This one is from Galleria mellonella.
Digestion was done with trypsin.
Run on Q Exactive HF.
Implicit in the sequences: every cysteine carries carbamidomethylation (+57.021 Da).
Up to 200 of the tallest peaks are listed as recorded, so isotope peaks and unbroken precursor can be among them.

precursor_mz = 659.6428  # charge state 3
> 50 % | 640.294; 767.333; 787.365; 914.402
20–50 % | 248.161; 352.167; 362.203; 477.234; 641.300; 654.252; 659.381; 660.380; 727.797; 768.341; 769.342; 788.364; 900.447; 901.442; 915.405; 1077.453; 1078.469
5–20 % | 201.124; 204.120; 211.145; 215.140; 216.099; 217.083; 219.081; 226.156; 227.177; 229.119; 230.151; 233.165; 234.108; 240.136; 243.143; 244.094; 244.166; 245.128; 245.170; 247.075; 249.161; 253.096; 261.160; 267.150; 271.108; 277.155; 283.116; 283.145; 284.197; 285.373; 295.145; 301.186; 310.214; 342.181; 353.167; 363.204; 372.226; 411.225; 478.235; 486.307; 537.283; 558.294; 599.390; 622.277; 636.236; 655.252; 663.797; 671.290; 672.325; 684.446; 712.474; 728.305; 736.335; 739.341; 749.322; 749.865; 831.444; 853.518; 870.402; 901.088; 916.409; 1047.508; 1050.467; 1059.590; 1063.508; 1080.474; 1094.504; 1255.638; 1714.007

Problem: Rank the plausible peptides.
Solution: GASHADDLFYLFYN(deam)GGTK (confidence 99%)

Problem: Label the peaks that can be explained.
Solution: y2 = 248.161; y4 = 362.203; y5 = 477.234; y6 = 640.294; y7 = 787.365; y8 = 900.447; y9 = 1063.508; b3 = 216.099; b7 = 654.252; b8 = 767.333; b9 = 914.402; b10 = 1077.453; y2-18 = 230.151; y6-18 = 622.277; y7-18 = 769.342; b7-18 = 636.236; b8-18 = 749.322; a8 = 739.341; DL-28 internal = 201.124; DL internal = 229.119; LF-28 internal = 233.165; YL-28 internal = 249.161; LF internal = 261.160; YL internal = 277.155; y4 iso1 = 363.204; y5 iso1 = 478.235; y6 iso1 = 641.300; b7 iso1 = 655.252; b8 iso1 = 768.341; y7 iso1 = 788.364; b9 iso1 = 915.405; b9 iso2 = 916.409

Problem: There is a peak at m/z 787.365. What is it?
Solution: m/z 787.365 is identified as y7, representing the last 7 residues (FYNGGTK), charge 1+.

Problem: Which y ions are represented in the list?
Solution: y2, y4, y5, y6, y7, y8 and y9.